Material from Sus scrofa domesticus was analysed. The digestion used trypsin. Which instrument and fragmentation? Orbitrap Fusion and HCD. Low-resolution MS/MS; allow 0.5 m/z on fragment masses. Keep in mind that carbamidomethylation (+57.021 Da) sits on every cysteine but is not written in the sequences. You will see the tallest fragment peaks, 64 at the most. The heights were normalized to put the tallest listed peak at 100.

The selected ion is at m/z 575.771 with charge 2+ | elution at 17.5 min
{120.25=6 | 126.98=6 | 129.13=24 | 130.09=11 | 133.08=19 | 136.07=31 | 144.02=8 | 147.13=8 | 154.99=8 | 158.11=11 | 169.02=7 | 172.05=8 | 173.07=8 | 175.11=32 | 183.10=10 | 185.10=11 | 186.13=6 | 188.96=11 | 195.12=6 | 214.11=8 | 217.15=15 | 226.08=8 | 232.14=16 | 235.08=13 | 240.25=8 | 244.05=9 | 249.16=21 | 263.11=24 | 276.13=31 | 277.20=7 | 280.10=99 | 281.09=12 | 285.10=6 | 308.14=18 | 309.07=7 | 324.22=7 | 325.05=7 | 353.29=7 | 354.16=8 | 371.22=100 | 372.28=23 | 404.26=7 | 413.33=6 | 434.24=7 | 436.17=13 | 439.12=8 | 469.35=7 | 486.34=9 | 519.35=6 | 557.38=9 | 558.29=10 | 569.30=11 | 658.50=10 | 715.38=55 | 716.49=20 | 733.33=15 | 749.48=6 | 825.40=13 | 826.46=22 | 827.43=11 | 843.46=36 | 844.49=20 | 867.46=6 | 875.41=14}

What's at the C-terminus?
R, arginine.

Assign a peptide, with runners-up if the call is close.
CFQGTADPVR, probability 99%

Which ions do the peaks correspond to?
133.08 [a1], 158.11 [y1-NH3], 175.11 [y1], 280.10 [a2], 308.14 [b2], 353.29 [y3-H2O], 354.16 [y3-NH3], 371.22 [y3], 372.28 [y3 13C], 436.17 [b3], 486.34 [y4], 557.38 [y5], 658.50 [y6], 715.38 [y7], 716.49 [y7 13C], 825.40 [y8-H2O], 843.46 [y8], 844.49 [y8 13C]

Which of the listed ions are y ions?
y1, y3, y4, y5, y6, y7 and y8.

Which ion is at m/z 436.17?
You are looking at b3 at m/z 436.17, which corresponds to the first 3 residues (CFQ), charge 1+.